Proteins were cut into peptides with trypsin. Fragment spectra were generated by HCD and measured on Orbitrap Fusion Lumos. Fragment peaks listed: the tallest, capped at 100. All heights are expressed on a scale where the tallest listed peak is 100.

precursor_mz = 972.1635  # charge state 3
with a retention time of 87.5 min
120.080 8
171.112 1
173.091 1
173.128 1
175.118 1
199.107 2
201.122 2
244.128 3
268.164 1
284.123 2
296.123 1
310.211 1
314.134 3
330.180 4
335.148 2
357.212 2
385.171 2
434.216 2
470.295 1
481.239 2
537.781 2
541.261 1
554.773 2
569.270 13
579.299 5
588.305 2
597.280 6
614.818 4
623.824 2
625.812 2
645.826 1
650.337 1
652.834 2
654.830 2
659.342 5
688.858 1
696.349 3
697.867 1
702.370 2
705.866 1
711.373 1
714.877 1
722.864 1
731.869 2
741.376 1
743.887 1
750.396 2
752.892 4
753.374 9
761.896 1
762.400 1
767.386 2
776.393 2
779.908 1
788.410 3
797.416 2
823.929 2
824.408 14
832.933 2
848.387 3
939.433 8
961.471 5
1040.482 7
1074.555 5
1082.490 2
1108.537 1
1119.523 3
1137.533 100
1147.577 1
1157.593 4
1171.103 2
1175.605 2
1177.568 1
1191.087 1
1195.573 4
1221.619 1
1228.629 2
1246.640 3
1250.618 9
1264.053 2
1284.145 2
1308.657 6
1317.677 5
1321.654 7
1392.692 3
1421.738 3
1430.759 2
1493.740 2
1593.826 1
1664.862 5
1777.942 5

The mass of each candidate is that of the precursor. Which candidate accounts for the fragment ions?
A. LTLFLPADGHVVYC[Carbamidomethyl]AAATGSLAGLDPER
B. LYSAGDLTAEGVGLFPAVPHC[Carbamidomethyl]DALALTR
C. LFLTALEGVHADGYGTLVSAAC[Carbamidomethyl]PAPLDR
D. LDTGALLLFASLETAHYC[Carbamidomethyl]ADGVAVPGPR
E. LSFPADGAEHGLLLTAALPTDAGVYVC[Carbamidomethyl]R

LSFPADGAEHGLLLTAALPTDAGVYVC[Carbamidomethyl]R, candidate E.

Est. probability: 99%
Labelled peaks: y1 at 175.118, y2 at 335.148, y3 at 434.216, y4 at 597.280, y5 at 696.349, y6 at 753.374, y7 at 824.408, y8 at 939.433, y9 at 1040.482, y10 at 1137.533, y10 2+ at 569.270, y11 at 1250.618, y11 2+ at 625.812, y12 at 1321.654, y13 at 1392.692, y14 at 1493.740, y25 2+ at 1284.145, b2 at 201.122, b11 at 1082.490, b12 at 1195.573, b13 at 1308.657, b13 2+ at 654.830, b14 at 1421.738, b14 2+ at 711.373, b15 2+ at 761.896, b16 at 1593.826, b16 2+ at 797.416, b17 at 1664.862, b17 2+ at 832.933, b18 at 1777.942, y10-H2O at 1119.523, y23-H2O 2+ at 1191.087, b3-H2O at 330.180, b12-H2O at 1177.568, b13-H2O 2+ at 645.826, b14-H2O 2+ at 702.370, b15-H2O 2+ at 752.892, b16-H2O 2+ at 788.410, b17-H2O 2+ at 823.929, a2 at 173.128, GL internal at 171.112, TA internal at 173.091, PT internal at 199.107, TAA internal at 244.128, PAD internal at 284.123, PTD-H2O internal at 296.123, PTD internal at 314.134, LTAA internal at 357.212, PTDA internal at 385.171, PTDAGV internal at 541.261, immonium F at 120.080, b15 2+ M+1 at 762.400